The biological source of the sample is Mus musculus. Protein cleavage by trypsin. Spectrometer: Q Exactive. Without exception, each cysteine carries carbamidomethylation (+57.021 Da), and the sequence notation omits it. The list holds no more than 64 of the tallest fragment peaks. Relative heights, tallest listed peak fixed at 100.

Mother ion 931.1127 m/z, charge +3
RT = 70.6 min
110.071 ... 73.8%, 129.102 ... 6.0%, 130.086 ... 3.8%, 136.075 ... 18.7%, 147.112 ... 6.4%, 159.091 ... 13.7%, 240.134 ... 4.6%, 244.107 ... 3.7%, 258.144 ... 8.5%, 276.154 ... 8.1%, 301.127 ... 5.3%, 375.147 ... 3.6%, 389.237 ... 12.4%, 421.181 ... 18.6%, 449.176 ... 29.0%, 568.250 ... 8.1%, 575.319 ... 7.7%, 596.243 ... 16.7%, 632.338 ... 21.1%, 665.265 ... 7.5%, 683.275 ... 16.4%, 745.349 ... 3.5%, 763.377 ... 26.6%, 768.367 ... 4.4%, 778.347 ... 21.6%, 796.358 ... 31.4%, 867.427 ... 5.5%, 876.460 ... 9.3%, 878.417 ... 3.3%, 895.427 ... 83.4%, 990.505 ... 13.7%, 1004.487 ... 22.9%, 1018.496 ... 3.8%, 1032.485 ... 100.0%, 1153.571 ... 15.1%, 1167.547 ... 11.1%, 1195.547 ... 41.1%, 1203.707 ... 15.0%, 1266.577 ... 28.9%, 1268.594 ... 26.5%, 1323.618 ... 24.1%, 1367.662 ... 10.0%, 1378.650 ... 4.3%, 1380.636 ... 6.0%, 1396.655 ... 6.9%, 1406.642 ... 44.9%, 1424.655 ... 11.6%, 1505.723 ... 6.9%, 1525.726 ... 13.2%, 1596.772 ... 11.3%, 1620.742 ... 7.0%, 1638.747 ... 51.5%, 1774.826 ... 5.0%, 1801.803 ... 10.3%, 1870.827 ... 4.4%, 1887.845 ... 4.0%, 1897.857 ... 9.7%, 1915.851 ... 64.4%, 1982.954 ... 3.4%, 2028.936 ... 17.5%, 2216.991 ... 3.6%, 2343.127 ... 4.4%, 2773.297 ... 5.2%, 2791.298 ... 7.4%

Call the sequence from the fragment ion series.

The precursor, m/z 931.1127 with charge state 3+, has neutral mass 2790.316 Da.

y-ion ladder, read starting at the C-terminus, from H2O plus a proton (19.018):
y1 147.112: +128.094 = K
y2 276.154: +129.042 = E
y3 389.237: +113.083 = L/I
y4 575.319: +186.082 = W
y5 632.338: +57.019 = G
y6 763.377: +131.039 = M
y7 876.460: +113.083 = L/I
y8 990.505: +114.045 = N
y9 1153.571: +163.066 = Y
y10 1268.594: +115.023 = D
y11 1367.662: +99.068 = V
y13 1525.726: +158.064 = a gap that may be A + S, or G + T (this step gives no order)
y14 1596.772: +71.046 = A
y 2343.127: +746.355 = an unassigned stretch
From the end of the y ladder to the whole peptide (MH+): 448.20 = an unassigned stretch

From a start of one proton (1.007), the b ions read from the N-terminal end:
b 449.176: +448.169 = an unassigned stretch
b 596.243: +147.067 = F
b 683.275: +87.032 = S
b 796.358: +113.083 = L/I
b 895.427: +99.069 = V
b 1032.485: +137.058 = H
b 1195.547: +163.062 = Y
b 1266.577: +71.030 = A
b 1424.655: +158.078 = a gap that may be A + S, or G + T (this step gives no order)
b 1638.747: +214.092 = a gap that may be D + V (this step gives no order)
b 1801.803: +163.056 = Y
b 1915.851: +114.048 = N
b 2028.936: +113.085 = L/I
b 2216.991: +188.055 = a gap that may be G + M (this step gives no order)

The steps fix <448.169>FSLVHYA<158.078>VDYNLMGWLEK, where a mass stands for residues that they leave open. L = Leu or Ile.

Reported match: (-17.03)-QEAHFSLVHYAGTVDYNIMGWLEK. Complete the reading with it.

(-17.03)-QEAH weighs 448.171, for the gap of 448.169.
GT weighs 158.069, for the gap of 158.078.
The whole peptide comes to 2790.311 Da, against 2790.316 measured.

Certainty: high, 99%
Fragment assignments: 147.11: y1 | 276.15: y2 | 389.24: y3 | 575.32: y4 | 632.34: y5 | 763.38: y6 | 876.46: y7 | 990.51: y8 | 1153.57: y9 | 1268.59: y10 | 1367.66: y11 | 1525.73: y13 | 1596.77: y14 | 2343.13: y20 | 449.18: b4 | 596.24: b5 | 683.28: b6 | 796.36: b7 | 895.43: b8 | 1032.49: b9 | 1195.55: b10 | 1266.58: b11 | 1424.66: b13 | 1638.75: b15 | 1801.80: b16 | 1915.85: b17 | 2028.94: b18 | 2216.99: b20 | 129.10: y1-18 | 130.09: y1-17 | 258.14: y2-18 | 665.27: b6-18 | 778.35: b7-18 | 1406.64: b13-18 | 1505.72: b14-18 | 1620.74: b15-18 | 1897.86: b17-18 | 421.18: a4 | 568.25: a5 | 768.37: a7 | 867.43: a8 | 1004.49: a9 | 1167.55: a10 | 1396.66: a13 | 1887.85: a17 | 2791.30: p | 244.11: internal-GW | 301.13: internal-HY | 375.15: internal-MGW | 110.07: immonium H | 136.08: immonium Y | 159.09: immonium W